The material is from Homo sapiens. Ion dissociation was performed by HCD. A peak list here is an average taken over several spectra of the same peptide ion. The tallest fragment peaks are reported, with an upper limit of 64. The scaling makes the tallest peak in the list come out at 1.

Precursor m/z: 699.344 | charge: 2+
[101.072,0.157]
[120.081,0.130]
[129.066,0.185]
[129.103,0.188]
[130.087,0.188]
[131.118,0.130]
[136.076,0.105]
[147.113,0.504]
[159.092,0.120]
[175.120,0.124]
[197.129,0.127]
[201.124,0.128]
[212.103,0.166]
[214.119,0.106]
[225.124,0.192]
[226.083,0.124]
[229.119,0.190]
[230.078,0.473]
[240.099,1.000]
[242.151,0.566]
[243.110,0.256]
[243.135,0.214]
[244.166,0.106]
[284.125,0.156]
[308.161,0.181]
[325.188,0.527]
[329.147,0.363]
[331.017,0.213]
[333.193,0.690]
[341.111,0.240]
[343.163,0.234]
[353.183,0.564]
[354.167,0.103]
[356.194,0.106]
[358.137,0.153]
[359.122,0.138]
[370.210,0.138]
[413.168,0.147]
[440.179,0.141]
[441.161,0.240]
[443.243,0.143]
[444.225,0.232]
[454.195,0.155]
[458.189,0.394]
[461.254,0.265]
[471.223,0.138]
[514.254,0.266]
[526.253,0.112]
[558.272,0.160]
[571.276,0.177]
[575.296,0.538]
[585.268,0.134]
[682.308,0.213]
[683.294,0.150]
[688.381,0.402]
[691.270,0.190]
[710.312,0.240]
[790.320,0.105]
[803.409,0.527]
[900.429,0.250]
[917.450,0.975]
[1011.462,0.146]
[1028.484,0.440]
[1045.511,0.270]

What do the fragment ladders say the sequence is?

At charge 2+, a precursor m/z of 699.344 gives a neutral mass of 1396.673 Da.

The y series is read from the C-terminus and starts from water plus a proton (19.018):
y1 147.113: +128.095 = K
y2 333.193: +186.080 = W
y3 461.254: +128.061 = Q
y4 575.296: +114.042 = N
y5 688.381: +113.085 = L/I
y6 803.409: +115.028 = D
y7 917.450: +114.041 = N
y8 1045.511: +128.061 = Q
Mass difference, last y ion to MH+: 352.17 = an unresolved gap

b series from the N-terminal end, starting value H+ (1.007):
b? 240.099: +239.092 = an unresolved gap
b? 353.183: +113.084 = L/I
b? 710.312: +357.129 = an unresolved gap

Reading, N- to C-terminus: [239.092]LQNDLNQWK (unresolved stretches are given as masses). Mass does not tell L from I, so L stands for either.

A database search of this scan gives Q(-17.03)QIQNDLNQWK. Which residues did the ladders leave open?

Gap 239.092 -> Q(-17.03)Q (239.091)
Its calculated mass is 1396.674 Da, and the precursor gives 1396.673.

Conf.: 0.99
Assigned peaks: 101.072 [immonium Q], 129.103 [y1-H2O+], 130.087 [y1-NH3+], 147.113 [y1+], 159.092 [immonium W], 201.124 [int(DL-CO)], 212.103 [a2+], 229.119 [int(DL)], 230.078 [int(ND)], 240.099 [b2+], 242.151 [int(QI)], 243.110 [int(QN)], 325.188 [a3+], 333.193 [y2+], 343.163 [int(NDL)], 353.183 [b3+], 356.194 [int(IQN)], 358.137 [int(QND)], 370.210 [int(QIQ)], 443.243 [y3-H2O+], 444.225 [y3-NH3+], 461.254 [y3+], 471.223 [int(IQND)], 514.254 [y8-H2O++], 558.272 [y4-NH3+], 575.296 [y4+], 688.381 [y5+], 710.312 [b6+], 803.409 [y6+], 900.429 [y7-NH3+], 917.450 [y7+], 1028.484 [y8-NH3+], 1045.511 [y8+]